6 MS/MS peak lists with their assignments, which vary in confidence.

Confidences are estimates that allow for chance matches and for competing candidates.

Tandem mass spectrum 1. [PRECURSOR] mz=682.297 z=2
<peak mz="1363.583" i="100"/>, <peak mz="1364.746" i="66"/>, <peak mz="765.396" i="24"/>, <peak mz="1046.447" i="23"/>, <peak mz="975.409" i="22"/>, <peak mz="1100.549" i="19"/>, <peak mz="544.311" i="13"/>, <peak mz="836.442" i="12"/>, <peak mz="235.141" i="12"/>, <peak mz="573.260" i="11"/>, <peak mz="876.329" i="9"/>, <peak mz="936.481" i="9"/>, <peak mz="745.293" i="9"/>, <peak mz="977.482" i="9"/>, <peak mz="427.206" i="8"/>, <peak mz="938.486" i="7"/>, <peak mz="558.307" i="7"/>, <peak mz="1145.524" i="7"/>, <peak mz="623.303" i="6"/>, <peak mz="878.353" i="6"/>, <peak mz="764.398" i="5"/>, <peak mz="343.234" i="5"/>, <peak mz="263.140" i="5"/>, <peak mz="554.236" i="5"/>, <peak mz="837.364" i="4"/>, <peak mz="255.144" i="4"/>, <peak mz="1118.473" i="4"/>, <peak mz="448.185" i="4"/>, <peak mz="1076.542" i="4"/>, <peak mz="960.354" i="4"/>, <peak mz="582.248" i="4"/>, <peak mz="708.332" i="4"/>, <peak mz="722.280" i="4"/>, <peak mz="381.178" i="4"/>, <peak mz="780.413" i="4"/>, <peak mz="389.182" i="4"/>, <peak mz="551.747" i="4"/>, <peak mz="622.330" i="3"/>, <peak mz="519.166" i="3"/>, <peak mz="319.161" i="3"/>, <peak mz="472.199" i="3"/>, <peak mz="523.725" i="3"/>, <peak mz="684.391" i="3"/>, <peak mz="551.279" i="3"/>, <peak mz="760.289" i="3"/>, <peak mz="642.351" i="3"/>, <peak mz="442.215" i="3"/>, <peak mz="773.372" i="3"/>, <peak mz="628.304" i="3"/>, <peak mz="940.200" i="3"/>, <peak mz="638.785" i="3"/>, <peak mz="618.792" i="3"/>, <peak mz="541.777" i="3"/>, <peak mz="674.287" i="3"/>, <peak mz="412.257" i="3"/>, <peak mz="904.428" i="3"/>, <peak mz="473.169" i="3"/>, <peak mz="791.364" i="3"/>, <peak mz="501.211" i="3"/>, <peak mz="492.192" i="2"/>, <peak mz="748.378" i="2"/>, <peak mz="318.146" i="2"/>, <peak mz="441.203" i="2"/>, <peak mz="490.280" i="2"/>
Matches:
1. SMVAVMDSDTTGK plus a sodium ion in place of a proton (+21.982 Da), site not determined | 90%
Annotated peaks: {"b3+": 318.15, "b4+": 389.18, "y10++": 523.73, "y11++": 573.26, "y12++": 638.79, "y7+": 745.29, "y8+": 876.33, "y9+": 975.41, "y10+": 1046.45, "y11+": 1145.52, "precursor+": 1363.58}

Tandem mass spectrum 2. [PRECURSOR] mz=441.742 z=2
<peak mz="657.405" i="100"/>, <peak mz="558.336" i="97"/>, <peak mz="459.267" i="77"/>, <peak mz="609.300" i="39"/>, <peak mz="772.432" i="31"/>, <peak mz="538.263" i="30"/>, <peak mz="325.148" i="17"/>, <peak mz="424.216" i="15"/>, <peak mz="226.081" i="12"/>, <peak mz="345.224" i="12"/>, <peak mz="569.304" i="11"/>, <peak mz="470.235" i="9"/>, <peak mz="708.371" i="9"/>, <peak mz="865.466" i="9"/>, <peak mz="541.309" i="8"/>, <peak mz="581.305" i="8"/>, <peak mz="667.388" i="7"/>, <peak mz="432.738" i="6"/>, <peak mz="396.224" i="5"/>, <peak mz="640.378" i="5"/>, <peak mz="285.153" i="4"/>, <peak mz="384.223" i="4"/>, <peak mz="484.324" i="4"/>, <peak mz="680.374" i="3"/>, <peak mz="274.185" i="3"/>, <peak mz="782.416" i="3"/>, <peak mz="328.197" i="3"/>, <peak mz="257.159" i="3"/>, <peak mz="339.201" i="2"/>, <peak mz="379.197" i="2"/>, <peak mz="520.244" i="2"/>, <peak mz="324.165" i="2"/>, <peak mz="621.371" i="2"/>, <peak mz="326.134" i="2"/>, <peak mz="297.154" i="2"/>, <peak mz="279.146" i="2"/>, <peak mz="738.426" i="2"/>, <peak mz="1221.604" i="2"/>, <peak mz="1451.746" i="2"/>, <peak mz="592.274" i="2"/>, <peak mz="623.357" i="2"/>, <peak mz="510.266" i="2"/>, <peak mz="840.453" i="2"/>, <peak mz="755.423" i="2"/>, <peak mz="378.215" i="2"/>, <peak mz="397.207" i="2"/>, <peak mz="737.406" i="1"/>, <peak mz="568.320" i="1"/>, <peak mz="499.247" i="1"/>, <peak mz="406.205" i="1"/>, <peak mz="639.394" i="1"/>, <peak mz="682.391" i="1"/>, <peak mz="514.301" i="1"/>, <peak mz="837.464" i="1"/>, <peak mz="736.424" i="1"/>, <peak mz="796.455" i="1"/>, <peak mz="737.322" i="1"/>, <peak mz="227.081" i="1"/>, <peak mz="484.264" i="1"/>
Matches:
1. QD[-18.0106]VVNAVR | 50%
Annotated peaks: {"b2+": 226.08, "y2-NH3+": 257.16, "y2+": 274.19, "VNA internal": 285.15, "a3+": 297.15, "b3+": 325.15, "y3-NH3+": 328.20, "y3+": 345.22, "VVNA internal": 384.22, "a4+": 396.22, "b4-H2O+": 406.21, "b4+": 424.22, "precursor-H2O++": 432.74, "y4+": 459.27, "a5+": 510.27, "b5-H2O+": 520.24, "b5+": 538.26, "y5-NH3+": 541.31, "y5+": 558.34, "a6+": 581.31, "b6-NH3+": 592.27, "b6+": 609.30, "y6-NH3+": 640.38, "y6+": 657.41, "a7+": 680.37, "b7+": 708.37}

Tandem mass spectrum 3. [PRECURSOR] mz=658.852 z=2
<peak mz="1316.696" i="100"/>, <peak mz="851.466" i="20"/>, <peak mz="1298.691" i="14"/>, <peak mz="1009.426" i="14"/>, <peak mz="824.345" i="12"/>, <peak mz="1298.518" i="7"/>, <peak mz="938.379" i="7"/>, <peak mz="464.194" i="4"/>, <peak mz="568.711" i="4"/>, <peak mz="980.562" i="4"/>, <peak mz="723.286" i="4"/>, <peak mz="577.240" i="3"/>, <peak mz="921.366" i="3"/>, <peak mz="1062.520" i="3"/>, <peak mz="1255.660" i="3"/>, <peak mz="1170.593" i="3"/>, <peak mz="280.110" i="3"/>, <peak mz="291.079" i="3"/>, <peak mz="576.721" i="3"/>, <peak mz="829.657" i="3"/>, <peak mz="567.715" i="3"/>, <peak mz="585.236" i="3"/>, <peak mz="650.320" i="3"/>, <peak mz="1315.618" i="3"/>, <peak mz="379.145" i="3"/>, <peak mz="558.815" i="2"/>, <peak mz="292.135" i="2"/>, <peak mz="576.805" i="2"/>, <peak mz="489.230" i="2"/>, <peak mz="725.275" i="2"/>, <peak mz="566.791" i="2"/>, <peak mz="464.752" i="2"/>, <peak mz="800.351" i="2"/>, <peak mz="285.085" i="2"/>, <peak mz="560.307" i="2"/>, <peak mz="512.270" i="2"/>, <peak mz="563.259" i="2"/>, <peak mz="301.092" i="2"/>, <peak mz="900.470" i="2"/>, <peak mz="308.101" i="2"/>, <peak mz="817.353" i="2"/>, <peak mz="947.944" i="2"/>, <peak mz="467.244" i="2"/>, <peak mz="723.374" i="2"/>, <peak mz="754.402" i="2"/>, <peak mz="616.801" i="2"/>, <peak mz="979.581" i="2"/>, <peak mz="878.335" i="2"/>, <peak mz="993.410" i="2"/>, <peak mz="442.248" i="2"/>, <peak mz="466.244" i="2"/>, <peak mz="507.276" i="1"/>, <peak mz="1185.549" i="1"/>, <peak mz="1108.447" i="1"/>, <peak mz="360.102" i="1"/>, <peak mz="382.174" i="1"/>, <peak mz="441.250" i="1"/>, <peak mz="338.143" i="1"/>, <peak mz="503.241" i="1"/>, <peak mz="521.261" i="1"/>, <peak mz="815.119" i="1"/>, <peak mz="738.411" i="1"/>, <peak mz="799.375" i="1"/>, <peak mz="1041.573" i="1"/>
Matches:
1. EAHKPPVFIEK + a sodium ion in place of a proton (+21.982 Da) (site open) | 35%
Annotated peaks: {"b3+": 338.14, "b4+": 466.24, "y9++": 558.82, "b10-H2O++": 576.81, "y6+": 754.40, "y7+": 851.47, "b10+": 1170.59, "precursor+": 1316.70}

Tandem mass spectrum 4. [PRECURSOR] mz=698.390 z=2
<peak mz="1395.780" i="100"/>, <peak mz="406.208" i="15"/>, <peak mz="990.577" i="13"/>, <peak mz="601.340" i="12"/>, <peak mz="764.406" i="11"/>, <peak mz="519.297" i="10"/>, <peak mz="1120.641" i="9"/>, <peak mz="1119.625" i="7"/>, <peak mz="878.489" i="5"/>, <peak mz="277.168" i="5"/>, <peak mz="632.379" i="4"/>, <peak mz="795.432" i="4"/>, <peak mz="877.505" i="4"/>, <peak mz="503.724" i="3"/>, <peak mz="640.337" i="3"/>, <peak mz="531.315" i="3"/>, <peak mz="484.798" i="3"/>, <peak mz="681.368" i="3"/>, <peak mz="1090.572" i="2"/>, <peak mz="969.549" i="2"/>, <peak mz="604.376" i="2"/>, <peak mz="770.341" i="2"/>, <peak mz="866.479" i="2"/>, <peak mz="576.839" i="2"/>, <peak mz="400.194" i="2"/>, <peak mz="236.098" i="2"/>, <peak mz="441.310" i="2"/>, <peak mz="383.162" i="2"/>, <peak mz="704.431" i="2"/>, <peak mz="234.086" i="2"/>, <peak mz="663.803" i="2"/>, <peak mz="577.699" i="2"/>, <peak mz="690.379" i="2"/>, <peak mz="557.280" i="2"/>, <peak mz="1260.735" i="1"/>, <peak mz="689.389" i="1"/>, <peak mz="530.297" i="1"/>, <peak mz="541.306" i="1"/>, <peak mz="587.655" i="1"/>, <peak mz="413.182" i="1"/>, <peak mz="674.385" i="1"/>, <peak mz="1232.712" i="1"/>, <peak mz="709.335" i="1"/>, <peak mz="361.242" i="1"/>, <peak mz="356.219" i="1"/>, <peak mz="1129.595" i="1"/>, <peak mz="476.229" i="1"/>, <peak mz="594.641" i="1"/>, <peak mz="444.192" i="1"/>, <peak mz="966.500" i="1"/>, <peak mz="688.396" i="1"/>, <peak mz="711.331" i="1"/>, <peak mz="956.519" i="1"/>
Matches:
1. [+26.0157]-HLEIIYAINQR | 85%
Annotated peaks: {"b2+": 277.17, "LEI internal": 356.22, "y3-NH3+": 400.19, "b3+": 406.21, "b4+": 519.30, "y4+": 530.30, "y5+": 601.34, "b5+": 632.38, "precursor-H2O++": 689.39, "y6+": 764.41, "b6+": 795.43, "b7+": 866.48, "y7+": 877.51, "y8+": 990.58, "y9+": 1119.63, "y10+": 1232.71, "precursor+": 1395.78}

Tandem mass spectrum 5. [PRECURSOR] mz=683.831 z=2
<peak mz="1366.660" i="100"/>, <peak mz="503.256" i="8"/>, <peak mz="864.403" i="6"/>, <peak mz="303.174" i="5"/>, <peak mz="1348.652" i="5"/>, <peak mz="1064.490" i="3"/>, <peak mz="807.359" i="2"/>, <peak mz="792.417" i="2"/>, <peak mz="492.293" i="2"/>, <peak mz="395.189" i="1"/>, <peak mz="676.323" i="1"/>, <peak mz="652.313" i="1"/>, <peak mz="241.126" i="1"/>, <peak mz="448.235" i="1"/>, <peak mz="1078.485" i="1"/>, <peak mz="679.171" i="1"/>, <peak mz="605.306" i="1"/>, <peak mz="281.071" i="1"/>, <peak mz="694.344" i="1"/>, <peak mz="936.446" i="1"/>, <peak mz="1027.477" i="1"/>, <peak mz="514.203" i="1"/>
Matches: unknown

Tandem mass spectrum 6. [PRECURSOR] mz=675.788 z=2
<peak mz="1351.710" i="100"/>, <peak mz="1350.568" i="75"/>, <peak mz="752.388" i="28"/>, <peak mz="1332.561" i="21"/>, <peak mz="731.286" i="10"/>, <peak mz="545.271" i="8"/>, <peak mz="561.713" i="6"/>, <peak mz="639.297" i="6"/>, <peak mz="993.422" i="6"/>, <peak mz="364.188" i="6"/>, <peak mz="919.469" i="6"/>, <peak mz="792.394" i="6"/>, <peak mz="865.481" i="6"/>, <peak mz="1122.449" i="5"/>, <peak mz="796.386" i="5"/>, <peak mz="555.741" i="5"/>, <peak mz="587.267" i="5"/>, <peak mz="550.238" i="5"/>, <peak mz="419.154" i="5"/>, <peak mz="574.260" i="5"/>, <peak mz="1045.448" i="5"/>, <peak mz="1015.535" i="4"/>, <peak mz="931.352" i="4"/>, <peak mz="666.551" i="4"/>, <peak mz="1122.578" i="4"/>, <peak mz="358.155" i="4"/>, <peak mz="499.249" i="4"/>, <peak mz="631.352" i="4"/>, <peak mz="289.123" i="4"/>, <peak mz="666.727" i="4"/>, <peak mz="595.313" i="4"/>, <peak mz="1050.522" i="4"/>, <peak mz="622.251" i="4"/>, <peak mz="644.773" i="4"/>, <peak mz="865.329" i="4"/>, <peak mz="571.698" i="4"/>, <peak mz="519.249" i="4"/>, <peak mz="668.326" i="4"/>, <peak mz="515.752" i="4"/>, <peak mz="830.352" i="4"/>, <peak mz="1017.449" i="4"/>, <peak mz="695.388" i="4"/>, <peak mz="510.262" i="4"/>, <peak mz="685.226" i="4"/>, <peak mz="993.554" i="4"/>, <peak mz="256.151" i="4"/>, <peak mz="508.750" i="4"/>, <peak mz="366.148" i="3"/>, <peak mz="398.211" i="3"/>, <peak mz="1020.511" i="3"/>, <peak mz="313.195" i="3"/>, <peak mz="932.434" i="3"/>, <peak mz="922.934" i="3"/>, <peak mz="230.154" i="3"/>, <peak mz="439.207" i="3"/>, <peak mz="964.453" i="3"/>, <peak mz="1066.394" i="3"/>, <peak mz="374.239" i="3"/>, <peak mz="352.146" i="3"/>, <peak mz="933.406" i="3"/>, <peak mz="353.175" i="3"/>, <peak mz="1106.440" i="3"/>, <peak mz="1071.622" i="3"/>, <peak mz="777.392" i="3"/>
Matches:
1. EVEYVC[+57.0215]ELC[+57.0215]K, carrying a sodium ion in place of a proton (+21.982 Da) at an undetermined site | 40%
Annotated peaks: {"b3+": 358.16, "y5++": 366.15, "y5+": 731.29, "y6+": 830.35, "b7+": 931.35, "y7+": 993.42, "y8+": 1122.45, "precursor+": 1350.57}

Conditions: Sample origin: Homo sapiens. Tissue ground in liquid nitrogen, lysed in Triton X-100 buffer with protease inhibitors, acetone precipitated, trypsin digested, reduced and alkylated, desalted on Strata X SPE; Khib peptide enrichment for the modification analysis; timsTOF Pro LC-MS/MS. Cleaved with trypsin. Acquisition was done on timsTOF Pro. The peak lists were processed by MaxQuant, which moves fragments of known charge to their 1+ m/z.